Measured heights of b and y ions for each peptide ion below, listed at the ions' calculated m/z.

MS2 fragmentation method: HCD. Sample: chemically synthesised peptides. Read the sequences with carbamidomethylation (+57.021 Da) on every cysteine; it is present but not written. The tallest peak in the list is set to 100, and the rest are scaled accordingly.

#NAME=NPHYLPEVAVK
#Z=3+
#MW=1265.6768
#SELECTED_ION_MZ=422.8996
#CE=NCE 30
147.113(79.0) "y1"|159.113(7.0) "y3^2+"|208.647(2.0) "y4^2+"|212.103(2.0) "b2"|246.181(39.0) "y2"|256.616(5.0) "b4^2+"|317.218(68.0) "y3"|321.695(83.0) "y6^2+"
349.162(49.0) "b3"|361.685(8.0) "b6^2+"|416.287(82.0) "y4"|512.225(57.0) "b4"|528.298(11.0) "y9^2+"|545.329(49.0) "y5"|576.824(3.0) "y10^2+"|625.309(54.0) "b5"
642.382(100.0) "y6"|755.466(3.0) "y7"|918.529(8.0) "y8"
$$$$

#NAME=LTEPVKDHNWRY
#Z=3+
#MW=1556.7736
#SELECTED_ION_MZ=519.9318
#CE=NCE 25
182.081(4.5) "y1"|215.139(18.2) "b2"|344.182(2.3) "b3"|388.185(1.1) "y5^2+"|460.745(1.1) "b8^2+"|509.746(5.7) "y7^2+"|517.767(1.1) "b9^2+"|524.262(2.3) "y3"
559.281(2.3) "y8^2+"|607.807(100.0) "y9^2+"|638.305(3.4) "y4"|672.328(58.0) "y10^2+"|722.852(68.2) "y11^2+"|775.363(4.5) "y5"|890.390(3.4) "y6"|1018.485(2.3) "y7"
$$$$

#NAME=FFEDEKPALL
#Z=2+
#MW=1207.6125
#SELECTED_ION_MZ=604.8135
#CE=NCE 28
132.102(15.0) "y1"|245.186(9.0) "y2"|295.144(44.0) "b2"|413.276(22.0) "y4"|424.187(9.0) "b3"|482.724(1.0) "b8^2+"|531.279(10.0) "y9^2+"|539.214(4.0) "b4"
541.371(10.0) "y5"|668.256(5.0) "b5"|670.413(15.0) "y6"|785.440(37.0) "y7"|796.351(2.0) "b6"|914.483(100.0) "y8"|964.441(12.0) "b8"|1061.551(20.0) "y9"
1077.525(15.0) "b9"
$$$$

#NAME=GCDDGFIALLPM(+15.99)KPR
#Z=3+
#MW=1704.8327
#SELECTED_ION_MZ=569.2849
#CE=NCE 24
218.059(25.0) "b2"|322.681(8.0) "y5^2+"|379.223(4.0) "y6^2+"|471.284(12.0) "y8^2+"|527.826(18.0) "y9^2+"|629.871(8.0) "y11^2+"|644.355(32.0) "y5"|687.384(20.0) "y12^2+"
744.898(100.0) "y13^2+"|757.439(7.0) "y6"|836.324(6.0) "b8"|870.523(10.0) "y7"|941.560(8.0) "y8"
$$$$

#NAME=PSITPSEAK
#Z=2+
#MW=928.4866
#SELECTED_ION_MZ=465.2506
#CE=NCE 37
147.113(15.0) "y1"|185.092(57.0) "b2"|218.150(29.0) "y2"|266.142(2.0) "y5^2+"|298.176(7.0) "b3"|347.193(10.0) "y3"|399.224(7.0) "b4"|434.225(15.0) "y4"
531.277(100.0) "y5"|583.309(1.0) "b6"|632.325(35.0) "y6"|745.409(12.0) "y7"|832.441(34.0) "y8"
$$$$

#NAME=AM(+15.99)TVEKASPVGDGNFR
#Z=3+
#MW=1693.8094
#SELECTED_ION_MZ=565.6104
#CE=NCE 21
219.080(23.0) "b2"|320.127(6.0) "b3"|333.154(2.0) "y6^2+"|374.189(1.0) "b7^2+"|417.705(12.0) "b8^2+"|419.196(3.0) "b4"|431.214(45.0) "y8^2+"|466.231(14.0) "b9^2+"
474.730(5.0) "y9^2+"|493.252(8.0) "y4"|515.766(14.0) "b10^2+"|544.276(22.0) "b11^2+"|548.238(2.0) "b5"|574.296(2.0) "y11^2+"|601.790(2.0) "b12^2+"|608.279(10.0) "y5"
638.818(16.0) "y12^2+"|665.300(53.0) "y6"|688.352(16.0) "y13^2+"|738.876(100.0) "y14^2+"|747.371(5.0) "b7"|764.369(9.0) "y7"|834.403(22.0) "b8"|861.421(15.0) "y8"
948.453(2.0) "y9"|1030.524(2.0) "b10"
$$$$

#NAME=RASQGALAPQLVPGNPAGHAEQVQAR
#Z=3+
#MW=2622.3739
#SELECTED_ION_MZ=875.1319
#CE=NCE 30
175.119(3.8) "y1"|246.156(2.5) "y2"|342.693(3.8) "b7^2+"|374.215(3.8) "y3"|378.212(8.8) "b8^2+"|426.738(5.0) "b9^2+"|469.744(6.2) "y8^2+"|473.283(2.5) "y4"
490.767(27.5) "b10^2+"|498.254(3.8) "y9^2+"|547.309(35.0) "b11^2+"|571.295(3.8) "b6"|582.299(31.2) "y11^2+"|596.844(5.0) "b12^2+"|601.342(6.2) "y5"|639.321(6.2) "y12^2+"
667.832(2.5) "y13^2+"|684.379(13.7) "b7"|716.358(100.0) "y14^2+"|730.384(7.5) "y6"|755.416(80.0) "b8"|765.892(6.2) "y15^2+"|801.421(13.7) "y7"|843.458(5.0) "b18^2+"
911.987(1.2) "b19^2+"|934.990(3.8) "y18^2+"|938.480(7.5) "y8"|980.527(40.0) "b10"|995.502(15.0) "y9"|1066.539(5.0) "y10"|1093.611(21.3) "b11"|1163.592(26.2) "y11"
1192.680(55.0) "b12"|1277.635(2.5) "y12"|1334.656(5.0) "y13"|1431.709(65.0) "y14"|1460.797(6.2) "b15"|1530.777(2.5) "y15"
$$$$

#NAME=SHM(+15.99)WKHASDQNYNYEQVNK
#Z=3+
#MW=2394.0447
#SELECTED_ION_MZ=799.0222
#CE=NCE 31
147.113(16.0) "y1"|225.098(100.0) "b2"|261.156(54.0) "y2"|360.224(20.0) "y3"|372.134(18.0) "b3"|447.706(13.0) "b7^2+"|488.283(17.0) "y4"|491.222(4.0) "b8^2+"
548.735(15.0) "b9^2+"|558.213(5.0) "b4"|612.764(13.0) "b10^2+"|617.325(18.0) "y5"|669.786(18.0) "b11^2+"|686.308(4.0) "b5"|751.331(19.0) "y12^2+"|780.389(24.0) "y6"
808.339(20.0) "b13^2+"|855.379(13.0) "y14^2+"|889.871(11.0) "b14^2+"|894.432(42.0) "y7"|919.427(5.0) "y15^2+"|954.392(13.0) "b15^2+"|1012.466(5.0) "y16^2+"|1018.421(13.0) "b16^2+"
1057.495(22.0) "y8"|1085.984(21.0) "y17^2+"|1171.538(15.0) "y9"|1299.596(9.0) "y10"|1501.655(3.0) "y12"
$$$$

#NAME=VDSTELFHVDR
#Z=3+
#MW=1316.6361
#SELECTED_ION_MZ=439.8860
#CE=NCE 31
175.119(34.0) "y1"|215.103(23.0) "b2"|263.640(21.0) "y4^2+"|290.146(15.0) "y2"|302.135(2.0) "b3"|337.174(13.0) "y5^2+"|389.214(32.0) "y3"|393.716(16.0) "y6^2+"
458.238(9.0) "y7^2+"|508.762(19.0) "y8^2+"|526.273(81.0) "y4"|552.278(20.0) "y9^2+"|609.791(20.0) "y10^2+"|673.342(100.0) "y5"|786.426(56.0) "y6"|915.468(37.0) "y7"
929.436(2.0) "b8"|1016.516(10.0) "y8"
$$$$

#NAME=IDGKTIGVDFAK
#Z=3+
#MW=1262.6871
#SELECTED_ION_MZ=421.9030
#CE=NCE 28
147.113(12.0) "y1"|183.113(6.0) "y3^2+"|218.150(10.0) "y2"|229.118(9.0) "b2"|365.218(19.0) "y3"|480.245(20.0) "y4"|489.785(8.0) "y9^2+"|515.282(9.0) "b5"
518.295(29.0) "y10^2+"|575.809(100.0) "y11^2+"|579.314(6.0) "y5"|636.335(50.0) "y6"|685.388(4.0) "b7"|749.419(28.0) "y7"|850.467(52.0) "y8"|899.483(2.0) "b9"
$$$$

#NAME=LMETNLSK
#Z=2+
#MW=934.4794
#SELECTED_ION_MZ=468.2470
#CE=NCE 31
147.113(14.0) "y1"|234.145(16.0) "y2"|245.132(17.0) "b2"|347.229(11.0) "y3"|461.272(8.0) "y4"|562.320(29.0) "y5"|589.265(5.0) "b5"|691.362(100.0) "y6"
822.403(71.0) "y7"
$$$$

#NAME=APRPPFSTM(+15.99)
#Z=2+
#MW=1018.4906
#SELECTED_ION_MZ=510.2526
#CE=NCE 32
166.053(100.0) "y1"|169.097(3.0) "b2"|211.629(1.0) "b4^2+"|260.156(2.0) "b5^2+"|267.101(44.0) "y2"|325.198(35.0) "b3"|333.690(2.0) "b6^2+"|354.133(7.0) "y3"
377.206(2.0) "b7^2+"|422.251(4.0) "b4"|427.730(1.0) "b8^2+"|474.734(6.0) "y8^2+"|598.254(2.0) "y5"|666.372(65.0) "b6"|695.307(20.0) "y6"|753.404(40.0) "b7"
851.408(7.0) "y7"|854.452(35.0) "b8"|948.461(4.0) "y8"
$$$$

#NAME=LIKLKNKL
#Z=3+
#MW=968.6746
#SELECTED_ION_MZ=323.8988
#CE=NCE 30
132.102(14.0) "y1"|227.175(4.0) "b2"|260.197(23.0) "y2"|308.213(4.0) "y5^2+"|355.270(8.0) "b3"|372.261(100.0) "y6^2+"|374.240(40.0) "y3"|419.797(4.0) "b7^2+"
428.803(58.0) "y7^2+"|502.335(60.0) "y4"|615.419(92.0) "y5"|743.514(51.0) "y6"
$$$$

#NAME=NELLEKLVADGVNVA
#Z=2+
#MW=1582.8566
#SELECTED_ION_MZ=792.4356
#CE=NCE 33
189.123(29.0) "y2"|244.093(94.0) "b2"|303.166(12.0) "y3"|357.177(100.0) "b3"|470.261(25.0) "b4"|563.311(8.0) "b10^2+"|591.822(22.0) "b11^2+"|599.304(18.0) "b5"
641.356(8.0) "b12^2+"|727.398(12.0) "b6"|747.912(25.0) "b14^2+"|840.483(47.0) "b7"|939.551(56.0) "b8"|1010.588(22.0) "b9"|1125.615(15.0) "b10"|1182.636(35.0) "b11"
1281.705(27.0) "b12"|1395.748(15.0) "b13"
$$$$